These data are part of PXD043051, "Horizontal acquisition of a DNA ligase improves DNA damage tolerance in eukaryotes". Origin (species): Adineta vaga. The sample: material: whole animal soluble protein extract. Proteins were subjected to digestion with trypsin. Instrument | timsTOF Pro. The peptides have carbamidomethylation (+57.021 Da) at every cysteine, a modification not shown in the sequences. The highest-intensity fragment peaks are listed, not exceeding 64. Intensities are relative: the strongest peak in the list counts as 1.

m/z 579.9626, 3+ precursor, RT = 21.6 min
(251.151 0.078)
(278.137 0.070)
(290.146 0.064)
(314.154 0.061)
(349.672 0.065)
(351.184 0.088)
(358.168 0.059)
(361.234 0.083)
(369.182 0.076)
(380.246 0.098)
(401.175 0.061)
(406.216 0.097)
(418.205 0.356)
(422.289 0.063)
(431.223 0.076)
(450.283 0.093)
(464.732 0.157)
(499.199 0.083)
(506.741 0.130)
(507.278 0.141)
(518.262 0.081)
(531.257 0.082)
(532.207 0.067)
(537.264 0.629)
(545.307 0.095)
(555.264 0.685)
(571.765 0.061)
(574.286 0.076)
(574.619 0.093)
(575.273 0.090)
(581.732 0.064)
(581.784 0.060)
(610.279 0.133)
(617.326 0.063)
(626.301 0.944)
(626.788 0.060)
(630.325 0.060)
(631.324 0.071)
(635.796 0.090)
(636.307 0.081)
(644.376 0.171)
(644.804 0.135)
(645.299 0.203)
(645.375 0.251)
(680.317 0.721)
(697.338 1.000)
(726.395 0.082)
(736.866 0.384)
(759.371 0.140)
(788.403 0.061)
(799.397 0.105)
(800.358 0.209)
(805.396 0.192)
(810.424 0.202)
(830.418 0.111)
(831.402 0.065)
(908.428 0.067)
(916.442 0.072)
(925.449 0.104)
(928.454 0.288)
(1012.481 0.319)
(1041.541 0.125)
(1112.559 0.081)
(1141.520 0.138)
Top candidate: KHLAFESDLAAHQDR, 99%
Elemental formula: C75H116N24O24 | Bonds covered: 13 of 14 | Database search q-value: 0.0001 | Order taken from the database: D14-R15
Matched peaks: 251.151 [int HL], 278.137 [y4^2], 290.146 [y2], 361.234 [b3-18], 401.175 [y3-17], 418.205 [y3], 422.289 [a4], 450.283 [b4], 464.732 [b8^2], 506.741 [y9^2], 537.264 [y14^3], 555.264 [y4], 574.286 [prec-17^3], 574.619 [prec-17^3 isotope], 626.301 [y5], 635.796 [y11-18^2], 644.804 [y11^2], 680.317 [y12^2], 697.338 [y6], 726.395 [b6], 736.866 [y13^2], 805.396 [y14^2], 810.424 [y7], 908.428 [y8-17], 925.449 [y8], 928.454 [b8], 1012.481 [y9], 1041.541 [b9], 1141.520 [y10]